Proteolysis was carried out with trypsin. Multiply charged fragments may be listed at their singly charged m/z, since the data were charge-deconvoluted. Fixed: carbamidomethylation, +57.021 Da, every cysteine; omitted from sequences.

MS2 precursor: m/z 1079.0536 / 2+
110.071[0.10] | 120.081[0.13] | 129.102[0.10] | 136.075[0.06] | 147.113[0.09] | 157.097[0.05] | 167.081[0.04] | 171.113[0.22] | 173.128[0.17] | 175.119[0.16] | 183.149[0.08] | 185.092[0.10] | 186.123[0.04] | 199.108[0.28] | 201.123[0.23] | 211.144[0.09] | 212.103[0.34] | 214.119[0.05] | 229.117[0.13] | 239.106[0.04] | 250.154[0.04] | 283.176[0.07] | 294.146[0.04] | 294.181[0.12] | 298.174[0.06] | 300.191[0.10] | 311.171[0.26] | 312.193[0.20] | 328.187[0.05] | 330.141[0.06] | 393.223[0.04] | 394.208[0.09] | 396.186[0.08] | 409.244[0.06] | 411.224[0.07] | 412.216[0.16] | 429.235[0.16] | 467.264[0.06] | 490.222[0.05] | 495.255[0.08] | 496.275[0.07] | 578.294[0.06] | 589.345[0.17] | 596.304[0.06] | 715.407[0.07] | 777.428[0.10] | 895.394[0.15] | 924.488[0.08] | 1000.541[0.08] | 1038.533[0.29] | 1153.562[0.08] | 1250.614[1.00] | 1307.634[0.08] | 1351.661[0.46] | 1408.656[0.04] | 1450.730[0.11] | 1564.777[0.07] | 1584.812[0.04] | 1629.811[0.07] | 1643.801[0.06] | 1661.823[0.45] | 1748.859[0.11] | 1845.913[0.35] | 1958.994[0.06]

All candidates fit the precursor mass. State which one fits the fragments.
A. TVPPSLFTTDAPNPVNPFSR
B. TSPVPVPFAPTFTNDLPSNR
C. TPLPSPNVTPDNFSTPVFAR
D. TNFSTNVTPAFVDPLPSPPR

The peptide is TPLPSPNVTPDNFSTPVFAR (C).

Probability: 0.99
Peak labels:
120.081 → imm F
157.097 → PS-CO internal
167.081 → PS-H2O internal
171.113 → a2
173.128 → VT-CO internal
175.119 → y1
183.149 → PL-CO internal
185.092 → PS internal
186.123 → NV-CO internal
199.108 → b2
201.123 → VT internal
211.144 → PL internal
212.103 → PN internal
214.119 → NV internal
294.181 → b3-H2O
298.174 → LPS internal
311.171 → PNV internal
312.193 → b3
393.223 → y3
396.186 → PSPN internal
409.244 → b4
412.216 → PNVT internal
495.255 → PSPNV internal
496.275 → b5
589.345 → y5
596.304 → PSPNVT internal
777.428 → y7
924.488 → y8
1038.533 → y9
1153.562 → y10
1250.614 → y11
1351.661 → y12
1450.730 → y13
1564.777 → y14
1643.801 → y15-H2O
1661.823 → y15
1748.859 → y16
1845.913 → y17
1958.994 → y18